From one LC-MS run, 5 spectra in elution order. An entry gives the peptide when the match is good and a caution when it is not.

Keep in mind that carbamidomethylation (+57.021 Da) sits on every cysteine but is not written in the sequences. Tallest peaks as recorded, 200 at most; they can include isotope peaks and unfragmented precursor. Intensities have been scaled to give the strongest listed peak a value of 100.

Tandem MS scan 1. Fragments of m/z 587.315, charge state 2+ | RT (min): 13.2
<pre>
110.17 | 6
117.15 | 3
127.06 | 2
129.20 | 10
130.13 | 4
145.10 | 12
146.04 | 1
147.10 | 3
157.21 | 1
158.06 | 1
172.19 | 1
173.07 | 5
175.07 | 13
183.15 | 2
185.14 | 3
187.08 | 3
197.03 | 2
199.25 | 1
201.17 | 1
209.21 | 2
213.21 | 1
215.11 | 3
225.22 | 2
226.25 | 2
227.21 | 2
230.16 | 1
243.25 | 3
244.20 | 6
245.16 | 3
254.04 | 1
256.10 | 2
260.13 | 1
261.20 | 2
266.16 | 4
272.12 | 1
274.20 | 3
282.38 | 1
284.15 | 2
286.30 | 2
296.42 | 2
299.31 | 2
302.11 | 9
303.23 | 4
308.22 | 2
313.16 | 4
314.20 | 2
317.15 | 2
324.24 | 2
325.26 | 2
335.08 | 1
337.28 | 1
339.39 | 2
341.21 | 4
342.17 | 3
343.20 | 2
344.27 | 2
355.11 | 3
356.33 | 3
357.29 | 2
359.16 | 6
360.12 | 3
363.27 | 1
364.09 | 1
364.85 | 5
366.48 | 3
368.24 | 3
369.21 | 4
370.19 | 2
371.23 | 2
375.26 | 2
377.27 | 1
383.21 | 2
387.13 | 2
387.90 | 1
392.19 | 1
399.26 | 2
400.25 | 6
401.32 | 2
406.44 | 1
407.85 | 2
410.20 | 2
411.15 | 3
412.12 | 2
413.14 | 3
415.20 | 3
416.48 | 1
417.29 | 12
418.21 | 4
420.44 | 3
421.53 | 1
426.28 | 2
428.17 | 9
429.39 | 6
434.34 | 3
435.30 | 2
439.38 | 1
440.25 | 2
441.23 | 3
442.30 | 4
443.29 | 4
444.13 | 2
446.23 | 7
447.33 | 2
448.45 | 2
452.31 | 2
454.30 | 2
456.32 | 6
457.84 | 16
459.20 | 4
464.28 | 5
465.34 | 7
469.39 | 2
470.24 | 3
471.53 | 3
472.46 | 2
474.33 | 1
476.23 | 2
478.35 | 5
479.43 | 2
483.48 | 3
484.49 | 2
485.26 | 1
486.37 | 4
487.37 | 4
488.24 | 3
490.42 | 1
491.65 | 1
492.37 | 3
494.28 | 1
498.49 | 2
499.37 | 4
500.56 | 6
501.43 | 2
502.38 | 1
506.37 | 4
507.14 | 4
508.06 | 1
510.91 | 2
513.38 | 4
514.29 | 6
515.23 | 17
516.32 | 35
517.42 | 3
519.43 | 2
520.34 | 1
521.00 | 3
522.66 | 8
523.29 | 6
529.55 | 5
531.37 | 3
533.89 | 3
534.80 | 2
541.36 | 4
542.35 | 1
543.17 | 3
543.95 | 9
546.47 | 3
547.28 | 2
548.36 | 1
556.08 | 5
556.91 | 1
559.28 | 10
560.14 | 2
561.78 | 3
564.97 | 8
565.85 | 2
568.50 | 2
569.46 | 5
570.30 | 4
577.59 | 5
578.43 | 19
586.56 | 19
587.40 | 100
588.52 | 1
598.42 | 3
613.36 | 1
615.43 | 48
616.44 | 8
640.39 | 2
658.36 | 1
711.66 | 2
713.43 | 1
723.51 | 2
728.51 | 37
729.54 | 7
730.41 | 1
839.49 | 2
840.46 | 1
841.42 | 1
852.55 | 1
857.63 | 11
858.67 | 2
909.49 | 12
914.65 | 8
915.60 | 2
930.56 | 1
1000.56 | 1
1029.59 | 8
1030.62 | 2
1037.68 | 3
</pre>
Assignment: unknown
Measured neutral mass: 1172.615 Da

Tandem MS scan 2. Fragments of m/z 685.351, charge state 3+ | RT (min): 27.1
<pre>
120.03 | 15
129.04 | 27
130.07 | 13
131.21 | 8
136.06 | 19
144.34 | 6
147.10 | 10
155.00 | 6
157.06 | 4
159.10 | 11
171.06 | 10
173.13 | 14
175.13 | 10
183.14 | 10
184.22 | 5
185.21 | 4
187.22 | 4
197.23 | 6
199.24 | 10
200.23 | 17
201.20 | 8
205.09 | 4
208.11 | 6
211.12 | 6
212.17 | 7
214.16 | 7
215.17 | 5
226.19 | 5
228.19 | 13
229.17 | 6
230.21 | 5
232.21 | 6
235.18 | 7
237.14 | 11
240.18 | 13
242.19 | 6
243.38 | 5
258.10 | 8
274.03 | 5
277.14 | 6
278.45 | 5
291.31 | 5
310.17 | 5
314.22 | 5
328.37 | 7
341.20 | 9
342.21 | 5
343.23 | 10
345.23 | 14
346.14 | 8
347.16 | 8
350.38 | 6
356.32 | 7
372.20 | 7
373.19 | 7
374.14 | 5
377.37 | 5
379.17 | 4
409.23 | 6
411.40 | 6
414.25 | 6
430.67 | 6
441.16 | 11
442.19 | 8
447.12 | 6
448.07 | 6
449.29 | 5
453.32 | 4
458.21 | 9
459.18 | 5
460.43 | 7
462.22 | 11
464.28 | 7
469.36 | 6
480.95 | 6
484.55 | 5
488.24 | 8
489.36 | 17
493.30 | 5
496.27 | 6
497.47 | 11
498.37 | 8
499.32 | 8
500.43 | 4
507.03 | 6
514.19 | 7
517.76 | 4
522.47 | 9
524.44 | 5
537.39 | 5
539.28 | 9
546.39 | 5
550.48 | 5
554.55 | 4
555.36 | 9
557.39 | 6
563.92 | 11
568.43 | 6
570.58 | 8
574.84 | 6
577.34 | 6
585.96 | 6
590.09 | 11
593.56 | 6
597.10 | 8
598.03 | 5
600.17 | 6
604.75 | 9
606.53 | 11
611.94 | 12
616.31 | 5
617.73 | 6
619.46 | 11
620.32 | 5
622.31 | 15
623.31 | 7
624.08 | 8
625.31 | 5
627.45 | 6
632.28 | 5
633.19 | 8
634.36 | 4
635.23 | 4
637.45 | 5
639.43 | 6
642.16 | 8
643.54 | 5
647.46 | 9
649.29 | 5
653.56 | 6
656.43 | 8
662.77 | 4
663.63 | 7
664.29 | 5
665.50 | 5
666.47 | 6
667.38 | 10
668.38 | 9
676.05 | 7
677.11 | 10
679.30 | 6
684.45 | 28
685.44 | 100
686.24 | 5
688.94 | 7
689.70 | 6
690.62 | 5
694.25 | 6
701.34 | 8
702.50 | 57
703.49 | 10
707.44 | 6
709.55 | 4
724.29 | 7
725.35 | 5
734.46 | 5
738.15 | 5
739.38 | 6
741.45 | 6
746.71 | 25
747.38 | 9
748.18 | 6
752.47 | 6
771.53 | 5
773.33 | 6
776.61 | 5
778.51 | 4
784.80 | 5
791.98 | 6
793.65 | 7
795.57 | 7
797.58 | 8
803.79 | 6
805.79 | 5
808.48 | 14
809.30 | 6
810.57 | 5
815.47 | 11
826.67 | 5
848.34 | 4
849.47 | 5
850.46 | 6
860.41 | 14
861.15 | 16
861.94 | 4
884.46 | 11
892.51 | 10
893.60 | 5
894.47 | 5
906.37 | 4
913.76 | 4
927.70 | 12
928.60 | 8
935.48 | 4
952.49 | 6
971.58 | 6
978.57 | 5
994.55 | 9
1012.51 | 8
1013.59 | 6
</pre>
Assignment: IPTDQDVDKNLLPQENSK [uncertain]
Measured neutral mass: 2053.031 Da
Annotated peaks: [(129.04, "y1-H2O"), (147.10, "y1"), (211.12, "b2"), (643.54, "y11^2+"), (702.50, "y6"), (703.49, "y6 isotope"), (815.47, "y7"), (884.46, "b8"), (1012.51, "b9"), (1013.59, "b9 isotope")]

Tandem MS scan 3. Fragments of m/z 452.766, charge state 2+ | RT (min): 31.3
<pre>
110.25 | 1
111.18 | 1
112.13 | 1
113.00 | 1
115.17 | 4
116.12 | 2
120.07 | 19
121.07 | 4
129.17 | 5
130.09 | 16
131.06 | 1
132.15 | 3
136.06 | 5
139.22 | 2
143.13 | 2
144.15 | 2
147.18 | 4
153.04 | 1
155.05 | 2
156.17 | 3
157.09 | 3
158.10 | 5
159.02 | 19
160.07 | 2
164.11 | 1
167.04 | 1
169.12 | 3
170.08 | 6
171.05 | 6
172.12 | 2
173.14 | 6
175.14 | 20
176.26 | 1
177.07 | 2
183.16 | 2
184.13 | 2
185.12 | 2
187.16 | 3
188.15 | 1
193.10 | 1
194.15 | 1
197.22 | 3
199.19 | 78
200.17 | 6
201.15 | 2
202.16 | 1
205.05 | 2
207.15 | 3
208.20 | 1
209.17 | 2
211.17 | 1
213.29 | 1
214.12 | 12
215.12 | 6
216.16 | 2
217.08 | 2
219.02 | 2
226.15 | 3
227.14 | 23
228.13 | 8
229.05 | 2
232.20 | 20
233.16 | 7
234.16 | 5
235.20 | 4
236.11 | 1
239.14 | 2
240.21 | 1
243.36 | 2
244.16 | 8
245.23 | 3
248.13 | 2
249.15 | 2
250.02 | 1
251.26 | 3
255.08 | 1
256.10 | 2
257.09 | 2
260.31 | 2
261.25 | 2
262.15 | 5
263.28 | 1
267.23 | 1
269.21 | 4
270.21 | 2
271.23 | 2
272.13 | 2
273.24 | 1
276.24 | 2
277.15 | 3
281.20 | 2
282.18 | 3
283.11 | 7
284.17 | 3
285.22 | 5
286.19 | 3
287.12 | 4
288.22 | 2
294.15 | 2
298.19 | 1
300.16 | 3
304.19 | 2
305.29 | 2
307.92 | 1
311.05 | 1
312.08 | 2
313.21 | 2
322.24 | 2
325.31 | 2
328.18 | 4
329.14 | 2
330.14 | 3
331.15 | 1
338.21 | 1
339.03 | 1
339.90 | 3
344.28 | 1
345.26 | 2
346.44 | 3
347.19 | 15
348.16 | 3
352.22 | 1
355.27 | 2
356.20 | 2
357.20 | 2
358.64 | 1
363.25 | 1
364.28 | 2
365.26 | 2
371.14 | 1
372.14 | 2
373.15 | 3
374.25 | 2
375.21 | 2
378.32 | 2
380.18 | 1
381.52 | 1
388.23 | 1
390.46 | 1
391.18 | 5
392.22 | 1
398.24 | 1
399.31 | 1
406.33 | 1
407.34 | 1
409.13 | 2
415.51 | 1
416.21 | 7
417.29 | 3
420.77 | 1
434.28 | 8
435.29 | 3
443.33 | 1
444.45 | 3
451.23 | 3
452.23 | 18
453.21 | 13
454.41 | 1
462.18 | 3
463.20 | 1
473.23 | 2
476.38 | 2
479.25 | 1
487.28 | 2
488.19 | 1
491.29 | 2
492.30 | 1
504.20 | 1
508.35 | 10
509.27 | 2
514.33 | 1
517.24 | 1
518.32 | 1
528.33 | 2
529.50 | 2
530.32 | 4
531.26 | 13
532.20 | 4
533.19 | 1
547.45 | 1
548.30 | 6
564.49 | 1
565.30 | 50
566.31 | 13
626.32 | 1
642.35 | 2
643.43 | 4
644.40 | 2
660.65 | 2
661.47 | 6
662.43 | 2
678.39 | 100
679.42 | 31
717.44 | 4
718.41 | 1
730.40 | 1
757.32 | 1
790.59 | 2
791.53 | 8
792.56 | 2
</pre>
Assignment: LIIGGFER [probable]
Elemental formula: C42H69N11O11
Share of listed intensity explained: 42%
Cleavages seen: 6 of 7
Measured neutral mass: 903.517 Da
Annotated peaks: [(120.07, "imm. F"), (157.09, "y1-H2O"), (158.10, "y1-NH3"), (175.14, "y1"), (199.19, "a2"), (227.14, "b2"), (287.12, "y2-NH3"), (304.19, "y2"), (322.24, "b3-H2O"), (434.28, "y3-NH3"), (435.29, "y3-NH3 isotope"), (508.35, "y4"), (509.27, "y4 isotope"), (548.30, "y5-NH3"), (565.30, "y5"), (566.31, "y5 isotope"), (678.39, "y6"), (679.42, "y6 isotope"), (791.53, "y7"), (792.56, "y7 isotope")]

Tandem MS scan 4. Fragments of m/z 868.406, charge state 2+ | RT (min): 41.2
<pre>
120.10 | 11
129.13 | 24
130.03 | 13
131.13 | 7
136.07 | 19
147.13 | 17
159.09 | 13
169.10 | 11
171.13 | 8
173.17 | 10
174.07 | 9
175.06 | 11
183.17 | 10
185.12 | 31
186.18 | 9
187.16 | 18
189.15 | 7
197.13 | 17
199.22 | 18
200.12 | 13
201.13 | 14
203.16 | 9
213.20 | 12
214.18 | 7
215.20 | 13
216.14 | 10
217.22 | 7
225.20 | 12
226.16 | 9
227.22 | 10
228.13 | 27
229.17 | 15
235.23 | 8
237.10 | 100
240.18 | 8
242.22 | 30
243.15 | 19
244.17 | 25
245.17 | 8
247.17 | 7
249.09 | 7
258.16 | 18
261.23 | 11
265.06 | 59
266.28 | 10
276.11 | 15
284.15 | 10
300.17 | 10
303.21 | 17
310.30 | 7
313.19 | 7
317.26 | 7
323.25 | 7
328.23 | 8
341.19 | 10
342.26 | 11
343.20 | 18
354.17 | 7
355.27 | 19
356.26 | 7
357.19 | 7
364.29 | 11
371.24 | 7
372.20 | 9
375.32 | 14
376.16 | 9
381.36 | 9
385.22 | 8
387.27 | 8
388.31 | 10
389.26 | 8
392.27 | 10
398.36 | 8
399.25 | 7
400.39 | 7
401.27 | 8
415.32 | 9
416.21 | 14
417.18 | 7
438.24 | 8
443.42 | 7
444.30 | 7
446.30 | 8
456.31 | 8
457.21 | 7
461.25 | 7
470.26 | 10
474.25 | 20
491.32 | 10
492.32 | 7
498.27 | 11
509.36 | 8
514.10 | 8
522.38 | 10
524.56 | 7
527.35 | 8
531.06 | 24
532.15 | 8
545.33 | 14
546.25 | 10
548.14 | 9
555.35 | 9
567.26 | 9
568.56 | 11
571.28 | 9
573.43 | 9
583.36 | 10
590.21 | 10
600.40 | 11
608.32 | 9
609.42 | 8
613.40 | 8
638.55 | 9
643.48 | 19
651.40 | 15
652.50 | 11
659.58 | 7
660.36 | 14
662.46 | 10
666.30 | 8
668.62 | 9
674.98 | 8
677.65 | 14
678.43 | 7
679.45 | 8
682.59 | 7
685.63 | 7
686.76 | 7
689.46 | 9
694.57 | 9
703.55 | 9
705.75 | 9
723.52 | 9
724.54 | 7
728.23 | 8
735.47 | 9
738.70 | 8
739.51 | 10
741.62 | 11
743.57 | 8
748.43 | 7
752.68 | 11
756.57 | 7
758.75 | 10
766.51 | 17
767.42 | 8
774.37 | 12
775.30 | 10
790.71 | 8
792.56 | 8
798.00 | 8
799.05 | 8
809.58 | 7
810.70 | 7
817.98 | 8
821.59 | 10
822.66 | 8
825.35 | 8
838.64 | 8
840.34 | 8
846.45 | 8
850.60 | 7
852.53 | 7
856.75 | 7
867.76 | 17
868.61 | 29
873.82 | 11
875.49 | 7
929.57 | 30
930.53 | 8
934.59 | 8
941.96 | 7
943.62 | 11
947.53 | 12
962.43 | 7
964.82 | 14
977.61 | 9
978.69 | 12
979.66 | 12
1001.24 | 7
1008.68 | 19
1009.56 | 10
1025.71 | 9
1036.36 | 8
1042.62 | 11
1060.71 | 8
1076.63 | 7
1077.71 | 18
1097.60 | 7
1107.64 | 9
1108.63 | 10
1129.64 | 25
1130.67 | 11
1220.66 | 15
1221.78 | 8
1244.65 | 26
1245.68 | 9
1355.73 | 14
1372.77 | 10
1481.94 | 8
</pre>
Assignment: unknown
Measured neutral mass: 1734.797 Da

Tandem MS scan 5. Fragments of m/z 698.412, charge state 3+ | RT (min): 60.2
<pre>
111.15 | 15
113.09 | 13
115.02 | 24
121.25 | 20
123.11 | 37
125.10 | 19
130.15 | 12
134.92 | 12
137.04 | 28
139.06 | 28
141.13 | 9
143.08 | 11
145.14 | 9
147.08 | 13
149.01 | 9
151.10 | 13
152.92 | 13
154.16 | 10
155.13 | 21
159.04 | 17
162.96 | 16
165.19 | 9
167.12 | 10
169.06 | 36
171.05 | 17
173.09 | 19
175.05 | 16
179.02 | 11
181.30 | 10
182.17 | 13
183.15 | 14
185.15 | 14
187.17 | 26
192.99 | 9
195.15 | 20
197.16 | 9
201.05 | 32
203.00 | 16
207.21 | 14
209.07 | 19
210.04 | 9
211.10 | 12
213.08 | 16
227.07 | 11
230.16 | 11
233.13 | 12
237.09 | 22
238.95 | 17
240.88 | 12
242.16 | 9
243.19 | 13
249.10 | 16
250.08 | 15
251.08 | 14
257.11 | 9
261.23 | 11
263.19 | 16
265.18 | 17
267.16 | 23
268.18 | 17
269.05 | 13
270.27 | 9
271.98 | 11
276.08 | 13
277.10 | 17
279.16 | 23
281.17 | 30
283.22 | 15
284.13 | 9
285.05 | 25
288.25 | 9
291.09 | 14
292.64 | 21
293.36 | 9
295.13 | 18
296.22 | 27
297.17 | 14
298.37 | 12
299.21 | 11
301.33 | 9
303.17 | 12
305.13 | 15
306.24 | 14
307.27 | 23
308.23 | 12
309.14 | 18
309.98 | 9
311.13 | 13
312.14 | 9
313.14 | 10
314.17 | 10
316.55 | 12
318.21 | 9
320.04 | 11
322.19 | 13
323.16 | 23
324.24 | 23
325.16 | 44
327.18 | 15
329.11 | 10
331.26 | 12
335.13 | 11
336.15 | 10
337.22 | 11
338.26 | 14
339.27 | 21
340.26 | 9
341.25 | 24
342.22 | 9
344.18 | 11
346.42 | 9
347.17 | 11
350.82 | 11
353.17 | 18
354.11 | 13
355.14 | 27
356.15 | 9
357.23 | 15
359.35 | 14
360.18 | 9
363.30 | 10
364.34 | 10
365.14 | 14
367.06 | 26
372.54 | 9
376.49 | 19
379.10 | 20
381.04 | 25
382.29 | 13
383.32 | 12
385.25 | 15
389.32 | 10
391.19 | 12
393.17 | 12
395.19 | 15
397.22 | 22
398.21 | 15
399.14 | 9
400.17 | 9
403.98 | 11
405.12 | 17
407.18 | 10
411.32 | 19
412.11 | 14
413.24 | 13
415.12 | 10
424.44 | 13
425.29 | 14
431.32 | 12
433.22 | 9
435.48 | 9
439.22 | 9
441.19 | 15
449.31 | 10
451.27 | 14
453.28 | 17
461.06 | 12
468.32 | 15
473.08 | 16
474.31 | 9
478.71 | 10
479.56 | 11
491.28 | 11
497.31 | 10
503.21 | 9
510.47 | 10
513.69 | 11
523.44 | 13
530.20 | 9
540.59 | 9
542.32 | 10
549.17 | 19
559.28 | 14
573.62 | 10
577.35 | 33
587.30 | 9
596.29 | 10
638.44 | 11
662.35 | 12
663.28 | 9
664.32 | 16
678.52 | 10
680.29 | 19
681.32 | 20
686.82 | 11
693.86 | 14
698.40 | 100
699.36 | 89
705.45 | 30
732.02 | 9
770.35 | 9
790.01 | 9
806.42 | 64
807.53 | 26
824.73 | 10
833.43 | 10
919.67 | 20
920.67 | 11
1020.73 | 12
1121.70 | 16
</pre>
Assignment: no reliable match
Measured neutral mass: 2092.214 Da

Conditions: Sample: Buchnera aphidicola str. APS (Acyrthosiphon pisum). The sample: strain: APS (symbiont of Acyrthosiphon pisum); material: Buchnera cells isolated from pea aphids; host: Acyrthosiphon pisum line LSR1, 4th instar. Protease used: trypsin. Data were collected on Orbitrap Fusion. Fragment masses are of low resolution, good to about 0.5 m/z.